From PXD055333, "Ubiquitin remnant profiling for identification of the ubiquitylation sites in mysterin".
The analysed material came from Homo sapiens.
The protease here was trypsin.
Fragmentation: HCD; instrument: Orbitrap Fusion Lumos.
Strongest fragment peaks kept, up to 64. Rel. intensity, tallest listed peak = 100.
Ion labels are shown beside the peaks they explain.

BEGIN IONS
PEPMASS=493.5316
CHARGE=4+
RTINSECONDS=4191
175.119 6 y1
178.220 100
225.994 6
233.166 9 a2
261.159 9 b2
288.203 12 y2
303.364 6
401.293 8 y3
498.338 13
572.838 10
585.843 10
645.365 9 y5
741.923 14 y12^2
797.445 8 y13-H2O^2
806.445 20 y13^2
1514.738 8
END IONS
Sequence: IFVEAK[GG]LRPSADELLR
Est. probability: 90%
Competing matches: none
Modifications: a diglycine remnant of ubiquitin on K6
Formula: C88H147N25O26
Calculated mass: 1970.0949 Da
Mass error: +1.2 ppm
Source protein: Mitogen-activated protein kinase kinase kinase 2 (MAP3K2, Q9Y2U5)
Position in protein: 597-612
Organism: Homo sapiens